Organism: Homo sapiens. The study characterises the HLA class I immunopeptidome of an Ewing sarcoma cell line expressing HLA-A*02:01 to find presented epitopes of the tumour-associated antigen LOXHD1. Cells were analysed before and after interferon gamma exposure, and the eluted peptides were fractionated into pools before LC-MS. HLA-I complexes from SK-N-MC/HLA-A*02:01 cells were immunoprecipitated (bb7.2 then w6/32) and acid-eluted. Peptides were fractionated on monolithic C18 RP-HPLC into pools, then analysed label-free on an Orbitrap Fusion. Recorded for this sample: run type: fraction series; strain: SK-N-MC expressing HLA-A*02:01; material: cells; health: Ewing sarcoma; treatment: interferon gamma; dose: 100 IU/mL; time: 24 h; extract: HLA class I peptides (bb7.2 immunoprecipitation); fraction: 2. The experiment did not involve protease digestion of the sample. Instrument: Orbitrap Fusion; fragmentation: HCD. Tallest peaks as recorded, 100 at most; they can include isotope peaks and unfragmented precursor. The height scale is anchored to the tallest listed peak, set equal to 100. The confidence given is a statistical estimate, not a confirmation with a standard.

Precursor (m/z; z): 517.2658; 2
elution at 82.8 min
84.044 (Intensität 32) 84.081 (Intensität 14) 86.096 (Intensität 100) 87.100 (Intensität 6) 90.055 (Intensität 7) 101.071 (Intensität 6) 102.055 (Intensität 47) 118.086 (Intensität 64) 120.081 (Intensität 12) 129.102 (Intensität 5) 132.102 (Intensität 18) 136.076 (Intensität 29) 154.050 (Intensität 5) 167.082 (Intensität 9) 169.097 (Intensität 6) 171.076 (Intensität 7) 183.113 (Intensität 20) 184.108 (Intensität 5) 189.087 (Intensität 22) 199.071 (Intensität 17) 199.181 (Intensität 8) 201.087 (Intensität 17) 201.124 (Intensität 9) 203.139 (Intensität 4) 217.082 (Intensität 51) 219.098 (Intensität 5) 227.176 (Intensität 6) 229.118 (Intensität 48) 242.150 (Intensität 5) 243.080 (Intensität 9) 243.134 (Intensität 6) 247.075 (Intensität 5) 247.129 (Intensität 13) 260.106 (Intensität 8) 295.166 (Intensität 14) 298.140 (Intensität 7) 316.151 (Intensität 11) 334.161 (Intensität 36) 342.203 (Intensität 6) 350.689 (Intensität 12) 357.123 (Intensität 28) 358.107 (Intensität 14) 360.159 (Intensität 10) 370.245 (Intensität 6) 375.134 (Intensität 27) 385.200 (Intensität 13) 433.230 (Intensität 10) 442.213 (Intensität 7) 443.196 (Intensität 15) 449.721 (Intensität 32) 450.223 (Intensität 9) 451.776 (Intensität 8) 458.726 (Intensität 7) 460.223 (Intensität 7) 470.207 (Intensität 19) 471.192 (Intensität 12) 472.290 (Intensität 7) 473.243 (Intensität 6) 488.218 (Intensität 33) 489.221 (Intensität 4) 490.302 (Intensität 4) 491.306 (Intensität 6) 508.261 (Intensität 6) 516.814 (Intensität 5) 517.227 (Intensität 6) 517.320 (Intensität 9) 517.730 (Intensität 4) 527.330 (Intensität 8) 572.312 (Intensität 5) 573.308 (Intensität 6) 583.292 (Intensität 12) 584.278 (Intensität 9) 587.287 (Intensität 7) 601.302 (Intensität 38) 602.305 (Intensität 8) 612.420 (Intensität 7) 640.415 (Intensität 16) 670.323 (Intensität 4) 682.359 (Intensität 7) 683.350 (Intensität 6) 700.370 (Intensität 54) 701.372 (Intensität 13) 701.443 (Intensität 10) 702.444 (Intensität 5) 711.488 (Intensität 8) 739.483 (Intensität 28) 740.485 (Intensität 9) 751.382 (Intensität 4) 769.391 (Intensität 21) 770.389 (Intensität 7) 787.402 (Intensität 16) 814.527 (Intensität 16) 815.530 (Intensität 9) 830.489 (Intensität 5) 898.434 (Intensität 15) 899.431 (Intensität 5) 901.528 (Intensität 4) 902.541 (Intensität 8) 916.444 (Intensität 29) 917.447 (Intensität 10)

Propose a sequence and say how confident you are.
QMDIIVSEV
Match probability: 0.99

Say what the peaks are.
84.044 imm. E-H2O, 86.096 imm. L/I, 87.100 imm. L/I+i, 101.071 a1, 102.055 imm. E, 118.086 y1, 189.087 internal SE-CO, 199.071 internal SE-H2O, 199.181 internal II-CO, 217.082 internal SE, 227.176 internal II, 229.118 y2-H2O, 243.080 b2-NH3, 247.075 internal MD, 247.129 y2, 260.106 b2, 316.151 y3-H2O, 334.161 y3, 342.203 internal DII, 357.123 b3-H2O, 358.107 b3-NH3, 360.159 internal MDI, 375.134 b3, 433.230 y4, 460.223 a4, 470.207 b4-H2O, 471.192 b4-NH3, 473.243 internal MDII, 488.218 b4, 489.221 b4+i, 508.261 precursor-H2O(2+), 573.308 a5, 583.292 b5-H2O, 584.278 b5-NH3, 601.302 b5, 602.305 b5+i, 682.359 b6-H2O, 683.350 b6-NH3, 700.370 b6, 701.372 b6+i, 769.391 b7-H2O, 770.389 b7-H2O+i, 787.402 b7, 898.434 b8-H2O, 899.431 b8-H2O+i, 916.444 b8, 917.447 b8+i

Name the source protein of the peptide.
DNA-directed RNA polymerase II subunit RPB2 (POLR2B, P30876), residues 593 to 601.

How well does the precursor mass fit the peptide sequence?
From the calculated m/z, 517.2654, an error of +0.9 ppm follows.

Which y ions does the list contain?
y1, y2, y3 and y4.

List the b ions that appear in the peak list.
b2, b3, b4, b5, b6, b7 and b8.